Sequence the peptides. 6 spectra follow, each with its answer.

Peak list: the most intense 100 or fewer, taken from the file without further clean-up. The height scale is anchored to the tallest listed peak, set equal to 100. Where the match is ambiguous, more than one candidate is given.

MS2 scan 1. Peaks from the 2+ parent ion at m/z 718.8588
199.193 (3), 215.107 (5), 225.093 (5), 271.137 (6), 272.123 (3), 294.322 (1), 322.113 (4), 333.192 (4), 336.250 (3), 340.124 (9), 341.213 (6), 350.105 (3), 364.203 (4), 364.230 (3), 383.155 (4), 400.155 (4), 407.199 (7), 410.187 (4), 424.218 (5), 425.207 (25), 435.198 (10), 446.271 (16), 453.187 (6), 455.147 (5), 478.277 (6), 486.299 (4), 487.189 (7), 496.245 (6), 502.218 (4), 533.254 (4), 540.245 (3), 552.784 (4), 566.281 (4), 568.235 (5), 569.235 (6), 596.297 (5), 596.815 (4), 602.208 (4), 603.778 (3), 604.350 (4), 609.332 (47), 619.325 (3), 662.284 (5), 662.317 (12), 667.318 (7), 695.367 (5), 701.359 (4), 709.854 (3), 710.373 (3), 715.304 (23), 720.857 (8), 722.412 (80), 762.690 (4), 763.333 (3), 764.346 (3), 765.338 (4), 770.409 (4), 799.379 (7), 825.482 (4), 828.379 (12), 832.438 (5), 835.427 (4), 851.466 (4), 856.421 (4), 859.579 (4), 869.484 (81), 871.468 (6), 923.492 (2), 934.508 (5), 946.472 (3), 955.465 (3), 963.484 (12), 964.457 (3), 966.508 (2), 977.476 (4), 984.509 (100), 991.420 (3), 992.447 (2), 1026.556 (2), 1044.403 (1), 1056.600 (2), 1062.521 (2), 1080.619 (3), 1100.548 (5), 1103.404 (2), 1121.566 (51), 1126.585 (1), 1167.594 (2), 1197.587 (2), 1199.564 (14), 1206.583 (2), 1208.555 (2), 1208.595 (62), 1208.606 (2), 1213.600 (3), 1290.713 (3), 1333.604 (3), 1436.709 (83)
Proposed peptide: LDSHDFLYITGR
Reliability: almost certain
Precursor mass error: -4.5 ppm; Explained intensity: 60%
Peak labels: 333.192 -> y3, 446.271 -> y4, 609.332 -> y5, 722.412 -> y6, 869.484 -> y7, 984.509 -> y8, 1121.566 -> y9, 1208.606 -> y10, 662.317 -> y11^2, 568.235 -> b5, 715.304 -> b6, 828.379 -> b7, 851.466 -> y7-H2O, 966.508 -> y8-H2O, 552.784 -> y9-NH3^2, 596.297 -> y10-NH3^2, 435.198 -> b4-H2O, 709.854 -> precursor-H2O^2, 1436.709 -> precursor, 322.113 -> int(DSH-H2O), 340.124 -> int(DSH), 424.218 -> int(FLY), 455.147 -> int(DSHD), 487.189 -> int(SHDF)

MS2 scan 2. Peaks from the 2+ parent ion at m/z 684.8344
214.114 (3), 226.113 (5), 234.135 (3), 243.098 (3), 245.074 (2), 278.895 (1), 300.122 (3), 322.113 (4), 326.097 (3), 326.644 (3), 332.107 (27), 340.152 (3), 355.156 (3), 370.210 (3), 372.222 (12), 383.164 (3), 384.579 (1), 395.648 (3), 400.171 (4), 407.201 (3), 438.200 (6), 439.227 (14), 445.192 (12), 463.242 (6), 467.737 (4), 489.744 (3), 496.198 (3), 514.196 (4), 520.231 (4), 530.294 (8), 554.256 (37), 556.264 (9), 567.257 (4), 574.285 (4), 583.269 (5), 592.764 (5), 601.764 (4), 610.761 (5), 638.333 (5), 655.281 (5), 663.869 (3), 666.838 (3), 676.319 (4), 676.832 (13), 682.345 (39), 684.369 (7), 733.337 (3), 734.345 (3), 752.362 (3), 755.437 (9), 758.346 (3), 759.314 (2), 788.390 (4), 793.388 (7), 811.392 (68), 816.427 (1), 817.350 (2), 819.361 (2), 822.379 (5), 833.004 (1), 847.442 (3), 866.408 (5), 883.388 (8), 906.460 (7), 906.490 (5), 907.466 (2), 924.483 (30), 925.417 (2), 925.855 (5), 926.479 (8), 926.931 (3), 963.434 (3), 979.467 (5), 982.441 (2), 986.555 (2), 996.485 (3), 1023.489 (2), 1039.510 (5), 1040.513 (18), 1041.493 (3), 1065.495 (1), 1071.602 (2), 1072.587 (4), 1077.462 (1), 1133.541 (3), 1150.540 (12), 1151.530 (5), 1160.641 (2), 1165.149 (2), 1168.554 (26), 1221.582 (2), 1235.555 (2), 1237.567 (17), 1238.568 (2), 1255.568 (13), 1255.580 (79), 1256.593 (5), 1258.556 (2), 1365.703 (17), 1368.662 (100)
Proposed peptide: LSEDLEKDYTR
Reliability: almost certain
Precursor mass error: -1.9 ppm; Explained intensity: 59%
Peak labels: 439.227 -> y3, 554.256 -> y4, 682.345 -> y5, 811.392 -> y6, 924.483 -> y7, 1039.510 -> y8, 1168.554 -> y9, 1255.580 -> y10, 445.192 -> b4, 793.388 -> y6-H2O, 906.460 -> y7-H2O, 1150.540 -> y9-H2O, 1237.567 -> y10-H2O, 676.319 -> precursor-NH3^2, 1368.662 -> precursor, 245.074 -> int(ED), 332.107 -> int(SED), 907.466 -> y7-H2O M+1, 1238.568 -> y10-H2O M+1, 1256.593 -> y10 M+1

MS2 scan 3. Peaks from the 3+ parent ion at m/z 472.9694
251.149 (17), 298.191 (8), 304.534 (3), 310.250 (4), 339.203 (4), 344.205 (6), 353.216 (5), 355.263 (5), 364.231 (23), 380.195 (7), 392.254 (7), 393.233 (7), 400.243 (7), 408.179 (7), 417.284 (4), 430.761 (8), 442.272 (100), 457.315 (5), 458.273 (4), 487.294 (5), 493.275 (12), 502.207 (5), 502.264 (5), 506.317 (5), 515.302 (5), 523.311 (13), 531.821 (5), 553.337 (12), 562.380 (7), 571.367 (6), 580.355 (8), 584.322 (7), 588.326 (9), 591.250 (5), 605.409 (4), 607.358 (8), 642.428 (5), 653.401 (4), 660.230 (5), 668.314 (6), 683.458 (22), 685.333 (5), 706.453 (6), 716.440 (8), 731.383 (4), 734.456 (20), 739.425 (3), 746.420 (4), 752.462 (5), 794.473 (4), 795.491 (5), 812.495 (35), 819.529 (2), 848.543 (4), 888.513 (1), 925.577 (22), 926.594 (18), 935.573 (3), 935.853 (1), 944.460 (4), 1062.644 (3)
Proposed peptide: KLIHLEIKPAVR
Reliability: highly likely
Precursor mass error: -8.0 ppm; Explained intensity: 57%
Peak labels: 442.272 -> y4, 683.458 -> y6, 812.495 -> y7, 925.577 -> y8, 1062.644 -> y9, 531.821 -> y9^2, 355.263 -> b3, 605.409 -> b5, 734.456 -> b6, 553.337 -> y5-NH3, 794.473 -> y7-H2O, 523.311 -> y9-NH3^2, 716.440 -> b6-H2O, 706.453 -> a6, 251.149 -> int(IH), 364.231 -> int(LIH), 493.275 -> int(IHLE)

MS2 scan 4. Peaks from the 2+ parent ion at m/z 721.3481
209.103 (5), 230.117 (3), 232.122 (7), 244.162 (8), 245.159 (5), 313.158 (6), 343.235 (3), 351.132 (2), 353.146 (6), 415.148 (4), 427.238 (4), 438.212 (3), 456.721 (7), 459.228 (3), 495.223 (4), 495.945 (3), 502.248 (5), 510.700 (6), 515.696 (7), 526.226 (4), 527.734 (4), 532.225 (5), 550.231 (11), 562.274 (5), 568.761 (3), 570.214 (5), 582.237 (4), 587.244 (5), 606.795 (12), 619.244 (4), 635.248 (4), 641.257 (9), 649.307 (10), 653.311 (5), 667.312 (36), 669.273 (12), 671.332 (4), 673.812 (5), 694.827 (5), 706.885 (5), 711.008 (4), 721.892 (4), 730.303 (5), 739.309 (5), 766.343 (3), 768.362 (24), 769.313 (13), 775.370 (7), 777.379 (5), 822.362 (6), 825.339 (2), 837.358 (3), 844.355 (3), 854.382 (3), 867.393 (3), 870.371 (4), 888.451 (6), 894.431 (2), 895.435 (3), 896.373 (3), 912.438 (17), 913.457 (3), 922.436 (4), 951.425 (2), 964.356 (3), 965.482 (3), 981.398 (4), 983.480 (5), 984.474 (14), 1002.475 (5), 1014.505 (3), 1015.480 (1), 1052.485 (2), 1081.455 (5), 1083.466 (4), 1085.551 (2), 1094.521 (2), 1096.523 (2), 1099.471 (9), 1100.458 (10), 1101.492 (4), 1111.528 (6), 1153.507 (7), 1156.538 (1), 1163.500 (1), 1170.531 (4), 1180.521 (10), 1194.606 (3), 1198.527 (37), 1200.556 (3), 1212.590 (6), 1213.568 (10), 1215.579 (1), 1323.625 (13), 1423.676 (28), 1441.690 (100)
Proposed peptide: TQTQAHTESDVPK
Reliability: almost certain
Precursor mass error: -2.0 ppm; Explained intensity: 50%
Peak labels: 244.162 -> y2, 343.235 -> y3, 775.370 -> y7, 912.438 -> y8, 456.721 -> y8^2, 983.480 -> y9, 1111.528 -> y10, 1212.590 -> y11, 606.795 -> y11^2, 230.117 -> b2, 459.228 -> b4, 667.312 -> b6, 768.362 -> b7, 1099.471 -> b10, 550.231 -> b10^2, 1198.527 -> b11, 894.431 -> y8-H2O, 965.482 -> y9-H2O, 1094.521 -> y10-NH3, 1323.625 -> y12-NH3, 649.307 -> b6-H2O, 1081.455 -> b10-H2O, 1180.521 -> b11-H2O, 1170.531 -> a11, 1441.690 -> precursor, 438.212 -> int(TQAH)

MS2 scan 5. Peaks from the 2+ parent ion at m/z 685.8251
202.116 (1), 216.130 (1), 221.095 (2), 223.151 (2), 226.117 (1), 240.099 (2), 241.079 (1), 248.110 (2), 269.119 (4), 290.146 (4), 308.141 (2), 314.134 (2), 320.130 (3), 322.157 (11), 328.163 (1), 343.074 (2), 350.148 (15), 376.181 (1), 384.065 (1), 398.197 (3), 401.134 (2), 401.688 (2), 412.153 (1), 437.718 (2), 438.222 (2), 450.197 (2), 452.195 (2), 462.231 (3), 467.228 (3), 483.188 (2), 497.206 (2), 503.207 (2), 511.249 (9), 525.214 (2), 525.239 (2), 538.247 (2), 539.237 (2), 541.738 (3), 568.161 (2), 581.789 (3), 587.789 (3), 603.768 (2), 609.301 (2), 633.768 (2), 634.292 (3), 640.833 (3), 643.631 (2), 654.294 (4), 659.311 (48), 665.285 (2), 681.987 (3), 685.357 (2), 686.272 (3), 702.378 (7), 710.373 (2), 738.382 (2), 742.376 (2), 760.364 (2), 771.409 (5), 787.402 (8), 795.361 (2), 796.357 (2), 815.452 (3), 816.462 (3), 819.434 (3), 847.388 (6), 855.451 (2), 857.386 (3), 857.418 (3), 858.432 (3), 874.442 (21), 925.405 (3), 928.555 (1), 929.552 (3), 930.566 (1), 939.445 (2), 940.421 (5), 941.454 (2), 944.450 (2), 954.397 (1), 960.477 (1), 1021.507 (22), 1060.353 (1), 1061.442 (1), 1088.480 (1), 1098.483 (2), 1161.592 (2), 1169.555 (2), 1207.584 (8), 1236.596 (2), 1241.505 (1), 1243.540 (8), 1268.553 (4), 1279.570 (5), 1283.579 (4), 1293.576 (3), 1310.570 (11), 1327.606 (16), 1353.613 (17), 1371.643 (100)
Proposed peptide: YWFSKPGDQSR
Reliability: almost certain
Precursor mass error: -4.3 ppm; Explained intensity: 30%
Peak labels: 659.311 -> y6, 787.402 -> y7, 874.442 -> y8, 437.718 -> y8^2, 1021.507 -> y9, 511.249 -> y9^2, 1207.584 -> y10, 350.148 -> b2, 857.418 -> y8-NH3, 322.157 -> a2, 438.222 -> y8^2 M+1

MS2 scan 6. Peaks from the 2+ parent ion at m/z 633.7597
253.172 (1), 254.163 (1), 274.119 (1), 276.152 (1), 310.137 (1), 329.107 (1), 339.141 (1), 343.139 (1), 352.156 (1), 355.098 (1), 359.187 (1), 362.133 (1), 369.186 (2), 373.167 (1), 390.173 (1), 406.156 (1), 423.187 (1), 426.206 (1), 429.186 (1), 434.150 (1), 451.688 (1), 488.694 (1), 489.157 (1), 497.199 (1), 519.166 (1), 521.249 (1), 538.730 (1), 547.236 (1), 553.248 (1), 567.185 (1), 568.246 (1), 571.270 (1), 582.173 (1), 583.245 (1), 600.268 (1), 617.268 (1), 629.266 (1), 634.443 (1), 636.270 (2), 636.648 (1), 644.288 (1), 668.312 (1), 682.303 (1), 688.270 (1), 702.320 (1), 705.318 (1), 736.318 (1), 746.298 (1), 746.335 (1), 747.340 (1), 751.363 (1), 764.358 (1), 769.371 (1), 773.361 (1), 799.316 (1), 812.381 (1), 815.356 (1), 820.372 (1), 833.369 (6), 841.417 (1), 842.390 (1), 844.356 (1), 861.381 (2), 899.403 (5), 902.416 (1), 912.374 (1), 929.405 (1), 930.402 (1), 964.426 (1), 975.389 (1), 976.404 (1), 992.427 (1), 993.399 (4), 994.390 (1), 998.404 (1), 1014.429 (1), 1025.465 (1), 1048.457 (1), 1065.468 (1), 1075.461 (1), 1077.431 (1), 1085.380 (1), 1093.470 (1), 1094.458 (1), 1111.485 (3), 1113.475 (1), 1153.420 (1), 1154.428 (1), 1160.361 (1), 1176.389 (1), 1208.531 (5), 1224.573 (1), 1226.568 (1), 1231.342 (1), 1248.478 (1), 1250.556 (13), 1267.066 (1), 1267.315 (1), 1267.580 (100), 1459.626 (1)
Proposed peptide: IC(cam)C(cam)PTPDM(ox)EK
Reliability: highly likely
Precursor mass error: -3.3 ppm; Explained intensity: 11%
Peak labels: 276.152 -> y2, 423.187 -> y3, 736.318 -> y6, 833.369 -> y7, 993.399 -> y8, 497.199 -> y8^2, 1153.420 -> y9, 274.119 -> b2, 434.150 -> b3, 571.270 -> y5-CH4SO, 617.268 -> y5-H2O, 769.371 -> y7-CH4SO, 815.356 -> y7-H2O, 929.405 -> y8-CH4SO, 975.389 -> y8-H2O, 488.694 -> y8-NH3^2, 406.156 -> a3, 930.402 -> y8-CH4SO M+1, 1154.428 -> y9 M+1

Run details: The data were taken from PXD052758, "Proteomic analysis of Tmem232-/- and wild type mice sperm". The sample material stems from Mus musculus. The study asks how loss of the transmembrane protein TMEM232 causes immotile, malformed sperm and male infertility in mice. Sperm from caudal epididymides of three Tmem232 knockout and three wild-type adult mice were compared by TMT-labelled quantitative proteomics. Protease used: trypsin. What were the spectra measured on? timsTOF Pro. Fragment peaks have been charge-reduced to 1+ wherever their charge could be determined.